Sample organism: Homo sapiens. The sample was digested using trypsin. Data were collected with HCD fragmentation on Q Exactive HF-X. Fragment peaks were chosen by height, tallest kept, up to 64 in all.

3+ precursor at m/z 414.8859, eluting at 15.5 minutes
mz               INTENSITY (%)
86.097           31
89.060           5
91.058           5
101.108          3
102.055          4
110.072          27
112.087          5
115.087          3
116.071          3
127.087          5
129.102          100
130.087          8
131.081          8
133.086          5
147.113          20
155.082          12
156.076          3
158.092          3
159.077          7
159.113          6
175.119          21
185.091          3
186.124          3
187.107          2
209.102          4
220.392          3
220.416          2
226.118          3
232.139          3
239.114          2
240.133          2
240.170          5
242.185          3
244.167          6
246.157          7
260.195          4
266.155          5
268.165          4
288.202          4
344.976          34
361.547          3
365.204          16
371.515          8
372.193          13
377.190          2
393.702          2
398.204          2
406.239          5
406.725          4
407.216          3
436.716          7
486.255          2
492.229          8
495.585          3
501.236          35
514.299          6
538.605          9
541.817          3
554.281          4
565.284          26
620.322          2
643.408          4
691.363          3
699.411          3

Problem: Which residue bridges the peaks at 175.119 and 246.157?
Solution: Measured gap 71.038 versus residue mass 71.037: a match to alanine (A).

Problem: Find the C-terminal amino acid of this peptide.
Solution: R, that is, arginine.

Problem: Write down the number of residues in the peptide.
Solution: A total of 10 residues.

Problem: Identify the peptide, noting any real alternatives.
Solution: LKEEPDREAR - 99%

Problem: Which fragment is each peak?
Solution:
86.097  imm(L/I)
101.108  imm(K)
102.055  imm(E)
112.087  imm(R-NH3)
158.092  y1-NH3
175.119  y1
242.185  b2
246.157  y2
266.155  y4(2+)
372.193  y6(2+)
377.190  y9(3+)
436.716  y7(2+)
492.229  y8-H2O(2+)
501.236  y8(2+)
565.284  y9(2+)